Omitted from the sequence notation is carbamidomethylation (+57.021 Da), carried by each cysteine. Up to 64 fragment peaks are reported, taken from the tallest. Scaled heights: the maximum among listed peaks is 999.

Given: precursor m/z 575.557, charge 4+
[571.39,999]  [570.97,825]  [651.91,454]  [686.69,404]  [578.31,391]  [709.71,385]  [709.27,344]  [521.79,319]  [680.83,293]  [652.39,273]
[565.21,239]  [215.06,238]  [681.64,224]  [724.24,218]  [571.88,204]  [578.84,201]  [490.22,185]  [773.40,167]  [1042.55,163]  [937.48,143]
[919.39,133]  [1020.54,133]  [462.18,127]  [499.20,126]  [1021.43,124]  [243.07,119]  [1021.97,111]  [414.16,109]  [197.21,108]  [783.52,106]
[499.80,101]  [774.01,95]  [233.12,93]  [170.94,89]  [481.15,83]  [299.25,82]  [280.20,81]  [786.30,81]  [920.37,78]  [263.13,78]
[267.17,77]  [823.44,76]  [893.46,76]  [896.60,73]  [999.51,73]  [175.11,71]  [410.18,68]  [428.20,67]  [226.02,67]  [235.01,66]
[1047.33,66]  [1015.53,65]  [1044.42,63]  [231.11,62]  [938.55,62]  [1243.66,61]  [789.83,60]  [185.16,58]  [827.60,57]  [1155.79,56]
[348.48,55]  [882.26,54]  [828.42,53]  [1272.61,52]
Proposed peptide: (+26.02)-ESGKYYKDFLSQGVRPSALK [0.35] / something unlisted [0.65]
Matched peaks:
m/z 215.06: a2 or b4^2+
m/z 243.07: b2
m/z 348.48: y10^3+
m/z 410.18: b4-H2O
m/z 428.20: b4
m/z 499.20: b8^2+
m/z 521.79: y10^2+
m/z 571.39: precursor-H2O^4+
m/z 578.31: y11^2+
m/z 651.91: y12^2+
m/z 686.69: y18^3+
m/z 709.71: y13^2+
m/z 773.40: y14^2+
m/z 827.60: y8
m/z 882.26: b7
m/z 937.48: y9-H2O
m/z 1042.55: y10
m/z 1155.79: y11

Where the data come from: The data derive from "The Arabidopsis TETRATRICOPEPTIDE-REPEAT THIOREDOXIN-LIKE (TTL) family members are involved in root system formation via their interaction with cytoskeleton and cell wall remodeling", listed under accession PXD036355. This sample is of Arabidopsis thaliana origin. Recorded for this sample: material: seedlings (2-week-old); extract: anti-GFP immunoprecipitate. Protease for the digest: trypsin. Data were collected on Orbitrap Fusion. Fragments were measured at unit resolution, so match them within 0.5 m/z.